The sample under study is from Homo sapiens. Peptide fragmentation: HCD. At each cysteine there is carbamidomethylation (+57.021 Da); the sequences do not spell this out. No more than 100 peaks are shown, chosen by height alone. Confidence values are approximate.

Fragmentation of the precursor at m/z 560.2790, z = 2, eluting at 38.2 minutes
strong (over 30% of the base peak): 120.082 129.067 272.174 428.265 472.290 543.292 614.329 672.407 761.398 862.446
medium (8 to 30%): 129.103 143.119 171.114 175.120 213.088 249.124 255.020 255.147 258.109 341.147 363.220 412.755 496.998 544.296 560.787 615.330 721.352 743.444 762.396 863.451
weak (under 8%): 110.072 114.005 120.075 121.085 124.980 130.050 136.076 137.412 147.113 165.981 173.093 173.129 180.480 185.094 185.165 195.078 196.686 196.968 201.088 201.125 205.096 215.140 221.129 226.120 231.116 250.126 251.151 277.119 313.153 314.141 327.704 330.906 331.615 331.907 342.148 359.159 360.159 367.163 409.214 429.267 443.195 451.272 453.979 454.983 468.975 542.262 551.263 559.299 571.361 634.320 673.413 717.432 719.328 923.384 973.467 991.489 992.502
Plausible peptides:
1. GAETFADGVPR (firm, 99%)
Formula: C48H74N14O17
Calculated mass: 1118.5356 Da
Mass error: +7.0 ppm
Explained intensity: 64%
Bond coverage: 8 of 10
Residues whose order the peaks leave open: G1-A2, G8-V9
Labelled peaks: 120.082 = imm F; 121.085 = imm F isotope; 129.067 = b_2; 173.093 = int(AE-CO); 175.120 = y_1; 201.088 = int(AE); 221.129 = int(TF-CO); 231.116 = int(TF-H2O); 249.124 = int(TF); 250.126 = int(TF) isotope; 255.147 = y_2-NH3; 258.109 = b_3; 272.174 = y_2; 341.147 = b_4-H2O; 359.159 = b_4; 428.265 = y_4; 429.267 = y_4 isotope; 543.292 = y_5; 544.296 = y_5 isotope; 614.329 = y_6; 615.330 = y_6 isotope; 761.398 = y_7; 762.396 = y_7 isotope; 862.446 = y_8; 863.451 = y_8 isotope; 991.489 = y_9